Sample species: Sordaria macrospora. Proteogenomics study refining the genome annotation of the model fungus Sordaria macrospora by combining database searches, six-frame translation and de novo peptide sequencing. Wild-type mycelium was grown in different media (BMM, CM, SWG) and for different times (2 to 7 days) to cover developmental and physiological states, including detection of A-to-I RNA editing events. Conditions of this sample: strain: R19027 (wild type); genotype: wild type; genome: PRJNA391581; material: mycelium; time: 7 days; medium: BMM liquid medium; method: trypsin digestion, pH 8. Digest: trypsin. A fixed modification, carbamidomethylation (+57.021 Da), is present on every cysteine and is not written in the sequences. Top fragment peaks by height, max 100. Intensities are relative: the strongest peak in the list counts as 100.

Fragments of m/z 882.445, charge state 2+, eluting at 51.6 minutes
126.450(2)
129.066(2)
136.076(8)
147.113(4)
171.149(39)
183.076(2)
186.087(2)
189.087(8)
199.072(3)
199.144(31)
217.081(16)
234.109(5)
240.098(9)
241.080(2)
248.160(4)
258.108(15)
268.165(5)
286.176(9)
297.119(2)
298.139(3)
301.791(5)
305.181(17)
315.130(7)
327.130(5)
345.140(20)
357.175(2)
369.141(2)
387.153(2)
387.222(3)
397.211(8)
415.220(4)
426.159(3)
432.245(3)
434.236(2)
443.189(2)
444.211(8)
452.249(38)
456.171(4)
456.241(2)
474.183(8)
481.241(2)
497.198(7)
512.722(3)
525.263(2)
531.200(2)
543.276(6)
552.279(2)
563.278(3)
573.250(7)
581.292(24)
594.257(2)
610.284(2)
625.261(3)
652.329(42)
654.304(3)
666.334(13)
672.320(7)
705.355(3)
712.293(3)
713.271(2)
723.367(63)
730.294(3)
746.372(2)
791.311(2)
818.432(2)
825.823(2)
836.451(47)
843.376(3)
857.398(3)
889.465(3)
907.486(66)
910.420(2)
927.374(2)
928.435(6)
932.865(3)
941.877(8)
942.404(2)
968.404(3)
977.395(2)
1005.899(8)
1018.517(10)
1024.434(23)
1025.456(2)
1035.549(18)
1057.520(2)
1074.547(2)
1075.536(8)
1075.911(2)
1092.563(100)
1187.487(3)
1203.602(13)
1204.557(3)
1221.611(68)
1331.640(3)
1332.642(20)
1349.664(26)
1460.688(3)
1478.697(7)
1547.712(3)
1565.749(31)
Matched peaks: 147.113 -> y(1) +K; 248.160 -> y(2) +T; 305.181 -> y(3) +G; 452.249 -> y(4) +F; 581.292 -> y(5) +E; 652.329 -> y(6) +A; 723.367 -> y(7) +A; 836.451 -> y(8) +L; 907.486 -> y(9) +A; 1035.549 -> y(10) +Q; 1092.563 -> y(11) +G; 1221.611 -> y(12) +E; 1349.664 -> y(13) +Q; 1478.697 -> y(14) +E; 1565.749 -> y(15) +S; 199.144 -> b(2) +VV; 286.176 -> b(3) +S; 415.220 -> b(4) +E; 543.276 -> b(5) +Q; 672.320 -> b(6) +E; 857.398 -> b(8) +GQ; 928.435 -> b(9) +A; 434.236 -> y(4)-18; 563.278 -> y(5)-18; 705.355 -> y(7)-18; 818.432 -> y(8)-18; 1018.517 -> y(10)-17; 1074.547 -> y(11)-18; 1075.536 -> y(11)-17; 1203.602 -> y(12)-18; 1332.642 -> y(13)-17; 666.334 -> y(13)-18^2; 1460.688 -> y(14)-18; 268.165 -> b(3)-18; 397.211 -> b(4)-18; 525.263 -> b(5)-18; 654.304 -> b(6)-18; 910.420 -> b(9)-18; 171.149 -> a(2); 387.222 -> a(4); 186.087 -> int(GQ); 189.087 -> int(SE-28); 199.072 -> int(SE-18); 217.081 -> int(SE); 240.098 -> int(EQ-18); 258.108 -> int(EQ); 297.119 -> int(QEG-18); 315.130 -> int(QEG); 327.130 -> int(SEQ-18); 345.140 -> int(SEQ); 369.141 -> int(EQE-18); 387.153 -> int(EQE); 443.189 -> int(QEGQ); 444.211 -> int(VSEQ); 474.183 -> int(SEQE)
Matches:
#1 VVSEQEGQALAAEFGTK (0.99)
Elemental formula: C76H122N20O28 | Intensity explained: 85% | Backbone bonds with an ion: 15 of 16 | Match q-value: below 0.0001 | Species: Sordaria macrospora | Neutral mass: 1762.875 Da